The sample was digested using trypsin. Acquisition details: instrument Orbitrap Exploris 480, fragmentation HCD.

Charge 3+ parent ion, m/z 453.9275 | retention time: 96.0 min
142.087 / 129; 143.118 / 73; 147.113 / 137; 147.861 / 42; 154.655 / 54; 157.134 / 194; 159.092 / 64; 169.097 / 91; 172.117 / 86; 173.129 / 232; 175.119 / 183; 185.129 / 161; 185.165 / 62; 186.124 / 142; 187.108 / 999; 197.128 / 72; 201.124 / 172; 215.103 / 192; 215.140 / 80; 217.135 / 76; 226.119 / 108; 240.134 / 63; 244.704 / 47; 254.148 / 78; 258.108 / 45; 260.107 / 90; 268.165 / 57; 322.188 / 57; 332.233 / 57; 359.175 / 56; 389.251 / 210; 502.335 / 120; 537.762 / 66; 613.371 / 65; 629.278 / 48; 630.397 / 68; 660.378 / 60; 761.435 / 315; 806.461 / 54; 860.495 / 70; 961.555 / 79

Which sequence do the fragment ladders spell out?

Precursor at m/z 453.9275 and 3+, hence neutral mass 1358.761 Da.

The y ions, taken from the C-terminus, build up from water plus a proton (19.018):
y1 147.113: +128.095 = K
y2 332.233: +185.120 = K(+57.02)
y3 389.251: +57.018 = G
y4 502.335: +113.084 = L/I
y5 630.397: +128.062 = Q
y6 761.435: +131.038 = M
y7 860.495: +99.060 = V
y8 961.555: +101.060 = T
End of the y ladder to MH+: 398.21 = a stretch that the mass alone does not identify

These steps get as far as (398.21 Da)TVMQLGK[+57.0215]K, leaving the gaps open. L = Leu or Ile.

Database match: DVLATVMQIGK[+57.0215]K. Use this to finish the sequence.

398.21: DVLA, 398.217 by calculation
Whole peptide: calculated 1358.759 Da, measured 1358.761.

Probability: 85%
Other possibilities: DVLATVMQIGKK[+57.0215] (5%)
Peak identities, assuming the first: 147.113 [y_1] | 332.233 [y_2] | 389.251 [y_3] | 502.335 [y_4] | 630.397 [y_5] | 761.435 [y_6] | 860.495 [y_7] | 961.555 [y_8] | 215.103 [b_2] | 613.371 [y_5-NH3] | 187.108 [a_2] | 157.134 [internal LA-CO] | 173.129 [internal TV-CO] | 185.129 [internal LA] | 201.124 [internal TV] | 260.107 [internal MQ] | 359.175 [internal VMQ]